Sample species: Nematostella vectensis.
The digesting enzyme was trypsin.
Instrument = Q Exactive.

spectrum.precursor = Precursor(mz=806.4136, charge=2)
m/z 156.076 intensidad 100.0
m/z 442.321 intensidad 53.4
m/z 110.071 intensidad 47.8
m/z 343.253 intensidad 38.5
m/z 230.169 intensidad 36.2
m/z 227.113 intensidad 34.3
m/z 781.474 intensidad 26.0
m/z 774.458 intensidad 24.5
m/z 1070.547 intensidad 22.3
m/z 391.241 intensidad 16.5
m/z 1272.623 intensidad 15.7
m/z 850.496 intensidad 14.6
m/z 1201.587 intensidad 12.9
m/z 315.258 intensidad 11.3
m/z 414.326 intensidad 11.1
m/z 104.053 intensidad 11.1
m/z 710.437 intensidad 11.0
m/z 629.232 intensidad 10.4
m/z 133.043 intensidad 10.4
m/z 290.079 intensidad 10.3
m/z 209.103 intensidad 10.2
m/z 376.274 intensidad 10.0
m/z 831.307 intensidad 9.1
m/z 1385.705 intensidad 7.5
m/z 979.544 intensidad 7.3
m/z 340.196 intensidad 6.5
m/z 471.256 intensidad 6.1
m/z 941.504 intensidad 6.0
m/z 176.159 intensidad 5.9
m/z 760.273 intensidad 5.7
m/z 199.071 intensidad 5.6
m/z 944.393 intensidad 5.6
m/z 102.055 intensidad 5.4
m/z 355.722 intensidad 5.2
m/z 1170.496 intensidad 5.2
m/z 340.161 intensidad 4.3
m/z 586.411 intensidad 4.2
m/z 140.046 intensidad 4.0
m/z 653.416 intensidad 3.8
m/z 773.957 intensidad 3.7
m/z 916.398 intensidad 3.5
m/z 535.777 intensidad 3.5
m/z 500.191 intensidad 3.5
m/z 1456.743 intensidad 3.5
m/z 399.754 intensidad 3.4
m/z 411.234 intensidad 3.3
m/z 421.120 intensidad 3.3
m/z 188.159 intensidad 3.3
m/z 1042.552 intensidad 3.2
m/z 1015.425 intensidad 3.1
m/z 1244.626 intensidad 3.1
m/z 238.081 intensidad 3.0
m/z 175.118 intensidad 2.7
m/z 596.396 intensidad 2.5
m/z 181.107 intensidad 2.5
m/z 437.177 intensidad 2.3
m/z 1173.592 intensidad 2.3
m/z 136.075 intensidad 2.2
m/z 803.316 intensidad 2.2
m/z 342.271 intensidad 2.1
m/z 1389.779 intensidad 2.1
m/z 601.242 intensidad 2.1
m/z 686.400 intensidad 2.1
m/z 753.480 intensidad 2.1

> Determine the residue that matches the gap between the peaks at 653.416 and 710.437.
Taking the difference yields 57.021, in agreement with glycine (G), residue mass 57.021.

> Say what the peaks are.
156.076 y1, 227.113 y2, 340.196 y3, 411.234 y4, 1170.496 y12, 343.253 b1, 442.321 b2, 596.396 b4, 653.416 b5, 710.437 b6, 781.474 b7, 941.504 b8, 1070.547 b9, 1201.587 b10, 1272.623 b11, 1385.705 b12, 1456.743 b13, 209.103 y2-H2O, 315.258 a1, 414.326 a2, 753.480 a7, 1042.552 a9, 1173.592 a10, 1244.626 a11, 290.079 internal C[Carbamidomethyl]E, 340.161 internal PGGGA, 421.120 internal C[Carbamidomethyl]EM, 500.191 internal PGGGAC[Carbamidomethyl], 102.055 imm(E), 104.053 imm(M), 110.071 imm(H), 133.043 imm(C(cam)), 230.169 tag ion

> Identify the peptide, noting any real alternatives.
[TMT6plex]-LVPGGGAC[Carbamidomethyl]EMALAH
Posterior probability: 0.99
Alternatives: none

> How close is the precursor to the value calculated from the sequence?
Calculation gives m/z 806.4129, hence an error of +0.9 ppm.